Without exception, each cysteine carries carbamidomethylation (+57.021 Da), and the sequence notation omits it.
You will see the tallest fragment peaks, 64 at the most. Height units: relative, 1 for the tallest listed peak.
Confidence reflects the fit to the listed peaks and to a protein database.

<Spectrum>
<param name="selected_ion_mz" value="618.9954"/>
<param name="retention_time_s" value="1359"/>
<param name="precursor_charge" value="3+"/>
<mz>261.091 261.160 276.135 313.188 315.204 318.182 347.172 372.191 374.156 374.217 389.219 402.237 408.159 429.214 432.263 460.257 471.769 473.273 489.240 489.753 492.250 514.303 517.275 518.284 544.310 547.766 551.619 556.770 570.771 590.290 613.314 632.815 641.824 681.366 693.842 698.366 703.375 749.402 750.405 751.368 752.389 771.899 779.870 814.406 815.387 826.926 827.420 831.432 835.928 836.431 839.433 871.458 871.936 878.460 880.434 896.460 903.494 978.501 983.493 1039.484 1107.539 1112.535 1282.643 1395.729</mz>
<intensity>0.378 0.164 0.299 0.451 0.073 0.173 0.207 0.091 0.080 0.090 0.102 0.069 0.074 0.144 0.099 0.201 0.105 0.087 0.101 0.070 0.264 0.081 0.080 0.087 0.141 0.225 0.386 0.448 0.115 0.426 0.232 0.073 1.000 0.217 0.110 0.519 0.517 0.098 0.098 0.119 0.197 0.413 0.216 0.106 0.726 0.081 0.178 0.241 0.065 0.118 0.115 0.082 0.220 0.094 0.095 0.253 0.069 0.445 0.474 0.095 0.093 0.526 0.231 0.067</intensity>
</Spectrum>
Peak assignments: y3 +APK 315.204 | y4 +S 402.237 | y5 +A 473.273 | y6 +A 544.310 | y7 +H 681.366 | y9 +SA 839.433 | y10 +G 896.460 | y11 +S 983.493 | y11++ 492.250 | y12 +E 1112.535 | y12++ 556.770 | y13++ +I 613.314 | y14 +G 1282.643 | y14++ 641.824 | y15 +L 1395.729 | y15++ 698.366 | y16++ +F 771.899 | y17++ +Q 835.928 | b3 +IAQ 313.188 | b4 +F 460.257 | y12-H2O++ 547.766 | y14-H2O++ 632.815 | y17-H2O++ 826.926 | y17-NH3++ 827.420 | a4 432.263 | int. FL 261.160 | int. QF 276.135 | int. FLG 318.182 | int. AQF 347.172 | int. QFL 389.219 | y17++ isotope 836.431
First choice: IAQFLGIESGSAHAASAPK
Confidence: 0.99
PTMs: none
Calculated mass: 1853.9636 Da
Precursor mass error: +0.4 ppm
Share of listed intensity explained: 56%
Cleavages seen: 14 of 18
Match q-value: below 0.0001
Source protein: PspA (MXAN_1890, Q1DB38)
Another precursor seems to contribute: MEFQLTDAQR/2 at m/z 619.80, with b2 261.091 | y3 374.217 | b3 408.159 | y4 489.240 | y5 590.290 | y6 703.375 | y7 831.432 | y8 978.501 | y9 1107.539

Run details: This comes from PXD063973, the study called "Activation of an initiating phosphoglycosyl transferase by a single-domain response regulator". The sample was taken from Myxococcus xanthus DK 1622. Sample details: strain: DK1622 background; material: cells. Digestion enzyme: trypsin. Mass spectrometer Orbitrap Exploris 480, fragmentation HCD.